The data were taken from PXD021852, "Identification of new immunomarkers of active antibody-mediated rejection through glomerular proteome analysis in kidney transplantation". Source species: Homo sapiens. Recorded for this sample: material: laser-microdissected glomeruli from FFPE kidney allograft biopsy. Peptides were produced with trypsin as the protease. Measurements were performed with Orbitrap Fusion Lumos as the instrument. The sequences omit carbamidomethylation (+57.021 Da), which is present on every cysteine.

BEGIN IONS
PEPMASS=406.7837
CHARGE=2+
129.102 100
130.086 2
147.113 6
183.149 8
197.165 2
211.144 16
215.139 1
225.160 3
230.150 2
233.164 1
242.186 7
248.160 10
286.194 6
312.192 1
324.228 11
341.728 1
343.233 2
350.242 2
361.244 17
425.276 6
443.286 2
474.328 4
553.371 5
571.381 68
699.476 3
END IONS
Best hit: LKPILTK (0.99)
Mods: none; Molecular formula: C39H73N9O9; Monoisotopic mass: 811.5531 Da; Error: -0.3 ppm; Matched intensity: 98%; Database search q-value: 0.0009; Source protein: Neprilysin (MME, P08473); Residues: 355-361; Neutral mass: 811.553 Da
Peak identities:
147.113: y1
248.160: y2
361.244: y3
474.328: y4
571.381: y5
286.194: y5(2+)
699.476: y6
350.242: y6(2+)
242.186: b2
129.102: y1-H2O
130.086: y1-NH3
230.150: y2-H2O
343.233: y3-H2O
553.371: y5-H2O
341.728: y6-NH3(2+)
225.160: b2-NH3
183.149: internal PI-CO
211.144: internal PI
215.139: internal LT
324.228: internal PIL
425.276: internal PILT